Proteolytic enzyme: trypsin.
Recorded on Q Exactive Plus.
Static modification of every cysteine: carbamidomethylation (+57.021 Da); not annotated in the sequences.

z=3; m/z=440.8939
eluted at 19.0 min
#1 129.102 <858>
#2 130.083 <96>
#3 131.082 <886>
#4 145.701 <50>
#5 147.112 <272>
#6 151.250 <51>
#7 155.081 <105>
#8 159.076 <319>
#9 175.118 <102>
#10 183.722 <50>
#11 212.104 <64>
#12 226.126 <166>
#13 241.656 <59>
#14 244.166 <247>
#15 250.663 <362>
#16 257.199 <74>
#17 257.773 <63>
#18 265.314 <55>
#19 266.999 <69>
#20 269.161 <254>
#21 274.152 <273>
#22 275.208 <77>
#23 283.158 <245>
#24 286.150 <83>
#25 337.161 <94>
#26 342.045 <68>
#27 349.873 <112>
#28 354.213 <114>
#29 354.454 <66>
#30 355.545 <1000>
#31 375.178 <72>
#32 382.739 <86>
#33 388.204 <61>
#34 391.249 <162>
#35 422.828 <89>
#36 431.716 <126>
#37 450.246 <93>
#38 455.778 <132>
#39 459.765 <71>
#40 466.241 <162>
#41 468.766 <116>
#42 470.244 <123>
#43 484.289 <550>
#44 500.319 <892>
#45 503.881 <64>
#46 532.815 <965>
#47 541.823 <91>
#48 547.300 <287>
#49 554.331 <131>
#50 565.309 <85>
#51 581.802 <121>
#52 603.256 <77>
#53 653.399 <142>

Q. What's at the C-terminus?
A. Lysine, K.

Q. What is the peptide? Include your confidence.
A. SAPGGGS(+79.97)KVPQKK
Reliability: 99%

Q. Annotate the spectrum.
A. 147.112 is y1 +K, 275.208 is y2 +K, 500.319 is y4 +PQ, 250.663 is y4++, 581.802 is y11++, 388.204 is y11+++, 159.076 is b2 +SA, 129.102 is y1-H2O, 257.199 is y2-H2O, 455.778 is y9-H3PO4++, 484.289 is y10-H3PO4++, 532.815 is y11-H3PO4++, 131.082 is a2, 155.081 is internal PG, 212.104 is internal PGG, 354.213 is internal PQK